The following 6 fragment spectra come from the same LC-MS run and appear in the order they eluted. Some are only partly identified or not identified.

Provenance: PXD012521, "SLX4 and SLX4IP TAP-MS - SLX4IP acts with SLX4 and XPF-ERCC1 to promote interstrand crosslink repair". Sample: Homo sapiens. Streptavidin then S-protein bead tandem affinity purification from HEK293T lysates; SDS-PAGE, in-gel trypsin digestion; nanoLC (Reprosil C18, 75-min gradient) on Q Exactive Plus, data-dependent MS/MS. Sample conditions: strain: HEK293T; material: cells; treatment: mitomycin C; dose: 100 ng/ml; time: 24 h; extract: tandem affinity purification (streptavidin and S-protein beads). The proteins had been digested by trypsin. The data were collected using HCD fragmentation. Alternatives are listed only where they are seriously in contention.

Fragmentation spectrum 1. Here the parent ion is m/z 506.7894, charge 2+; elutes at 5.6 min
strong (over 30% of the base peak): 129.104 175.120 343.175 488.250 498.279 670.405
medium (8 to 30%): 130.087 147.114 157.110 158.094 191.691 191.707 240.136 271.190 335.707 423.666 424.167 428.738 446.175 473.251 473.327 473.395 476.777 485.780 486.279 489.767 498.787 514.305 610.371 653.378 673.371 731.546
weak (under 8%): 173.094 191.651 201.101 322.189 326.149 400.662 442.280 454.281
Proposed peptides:
1) RADPERLR 0.90
Mods: none
Calculated mass: 1011.5574 Da
Source protein: Structure-specific endonuclease subunit SLX4 (SLX4, Q8IY92)
Residues: 218-225
Species: Homo sapiens
Marked peaks:
y1-H2O: 157.110
y1-NH3: 158.094
y1: 175.120
b3-NH3: 326.149
y5 2+: 335.707
b3: 343.175
y7 2+: 428.738
precursor-NH3 2+: 498.279
y5-NH3: 653.378
y5: 670.405

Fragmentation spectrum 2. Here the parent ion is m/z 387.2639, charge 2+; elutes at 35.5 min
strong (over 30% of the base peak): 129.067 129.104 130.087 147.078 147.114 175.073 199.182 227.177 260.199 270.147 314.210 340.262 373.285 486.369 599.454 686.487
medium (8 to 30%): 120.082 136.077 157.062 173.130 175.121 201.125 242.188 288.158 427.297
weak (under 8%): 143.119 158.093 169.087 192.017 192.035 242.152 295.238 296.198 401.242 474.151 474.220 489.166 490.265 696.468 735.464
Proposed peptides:
1) SSLIILK 0.95
Mods: none
Calculated mass: 772.5058 Da
Marked peaks:
y1-H2O: 129.104
y1-NH3: 130.087
a2: 147.078
y1: 147.114
b2-H2O: 157.062
internal SL-CO: 173.130
b2: 175.073
internal LI-CO: 199.182
internal SL: 201.125
internal LI: 227.177
y2-H2O: 242.188
y2: 260.199
b3-H2O: 270.147
b3: 288.158
internal SLI-H2O: 296.198
internal SLI: 314.210
internal LII: 340.262
y3: 373.285
b4: 401.242
internal SLII: 427.297
y4: 486.369
y5: 599.454
y6: 686.487

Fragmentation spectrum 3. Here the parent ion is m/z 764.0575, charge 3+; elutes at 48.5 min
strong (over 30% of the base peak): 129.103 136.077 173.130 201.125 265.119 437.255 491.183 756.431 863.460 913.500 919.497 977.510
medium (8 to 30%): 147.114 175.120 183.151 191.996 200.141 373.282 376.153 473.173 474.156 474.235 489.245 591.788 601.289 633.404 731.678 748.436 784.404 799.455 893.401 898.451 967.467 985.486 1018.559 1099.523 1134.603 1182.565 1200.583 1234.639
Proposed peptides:
1) IGHGTFLNSGEGGSLDLVDFVR 0.35
2) anything else 0.65
Marked peaks:
y1: 175.120
y6: 748.436
y7: 863.460
b10-NH3: 967.467

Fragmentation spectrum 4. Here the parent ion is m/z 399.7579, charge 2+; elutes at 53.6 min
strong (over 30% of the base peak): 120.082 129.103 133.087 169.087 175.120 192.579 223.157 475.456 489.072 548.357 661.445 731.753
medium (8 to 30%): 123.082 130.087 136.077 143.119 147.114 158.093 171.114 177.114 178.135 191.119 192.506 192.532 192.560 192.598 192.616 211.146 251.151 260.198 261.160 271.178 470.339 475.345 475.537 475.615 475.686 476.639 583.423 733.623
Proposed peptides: unidentified

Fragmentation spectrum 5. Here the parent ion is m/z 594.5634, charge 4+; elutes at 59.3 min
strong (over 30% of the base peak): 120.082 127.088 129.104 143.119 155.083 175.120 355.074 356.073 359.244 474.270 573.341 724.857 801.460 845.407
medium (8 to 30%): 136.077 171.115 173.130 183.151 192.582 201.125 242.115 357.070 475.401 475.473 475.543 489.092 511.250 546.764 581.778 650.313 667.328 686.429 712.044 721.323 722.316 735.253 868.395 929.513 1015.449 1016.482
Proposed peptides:
1) GPSPSASQREHQALQDLVDLAR 0.90
Mods: none
Calculated mass: 2374.1989 Da
Source protein: Structure-specific endonuclease subunit SLX4 (SLX4, Q8IY92)
Residues: 599-620
Species: Homo sapiens
Marked peaks:
a2: 127.088
b2: 155.083
y1: 175.120
b3: 242.115
y3: 359.244
y4: 474.270
y5: 573.341
b13 2+: 667.328
y6: 686.429
y19 3+: 712.044
y7: 801.460
b16 2+: 845.407
y8: 929.513

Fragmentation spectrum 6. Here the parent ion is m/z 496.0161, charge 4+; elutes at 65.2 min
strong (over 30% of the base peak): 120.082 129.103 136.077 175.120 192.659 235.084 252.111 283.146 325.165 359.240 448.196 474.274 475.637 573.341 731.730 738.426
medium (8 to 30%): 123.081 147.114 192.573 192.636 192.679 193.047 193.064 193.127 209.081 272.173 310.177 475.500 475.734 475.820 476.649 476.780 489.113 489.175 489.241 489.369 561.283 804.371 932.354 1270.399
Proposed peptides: no reliable match